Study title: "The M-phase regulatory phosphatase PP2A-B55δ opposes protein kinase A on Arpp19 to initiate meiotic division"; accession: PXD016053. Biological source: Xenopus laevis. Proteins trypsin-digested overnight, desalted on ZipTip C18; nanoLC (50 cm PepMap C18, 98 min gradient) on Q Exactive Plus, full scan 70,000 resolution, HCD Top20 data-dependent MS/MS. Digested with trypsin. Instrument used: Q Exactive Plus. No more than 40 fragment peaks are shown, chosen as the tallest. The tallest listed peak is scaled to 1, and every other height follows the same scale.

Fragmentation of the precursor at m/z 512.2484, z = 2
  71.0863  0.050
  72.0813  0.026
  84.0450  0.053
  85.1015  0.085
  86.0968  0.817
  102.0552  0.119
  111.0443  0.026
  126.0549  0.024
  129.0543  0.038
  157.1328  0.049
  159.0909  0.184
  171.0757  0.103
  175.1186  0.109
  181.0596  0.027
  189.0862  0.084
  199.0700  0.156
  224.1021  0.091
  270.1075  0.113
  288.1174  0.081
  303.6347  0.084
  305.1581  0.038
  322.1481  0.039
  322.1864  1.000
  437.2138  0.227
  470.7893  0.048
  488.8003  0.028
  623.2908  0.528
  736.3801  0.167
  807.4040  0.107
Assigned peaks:
175.12 y(1)
322.19 y(2)
437.21 y(3)
623.29 y(4)
736.38 y(5)
807.40 y(6)
288.12 b(3)
305.16 y(2)-NH3
303.63 y(4)-NH3 2+
199.07 b(2)-H2O
270.11 b(3)-H2O
102.06 a(1)
189.09 a(2)
84.05 Imm-E-H2O
86.10 Imm-L/I
159.09 Imm-W
Possible sequences:
- ESALWDFR (confidence 99%)
Mods: none | Formula: C47H66N12O14 | Calculated monoisotopic mass: 1022.4821 Da | Share of listed intensity explained: 86% | Observed mass: 1022.482 Da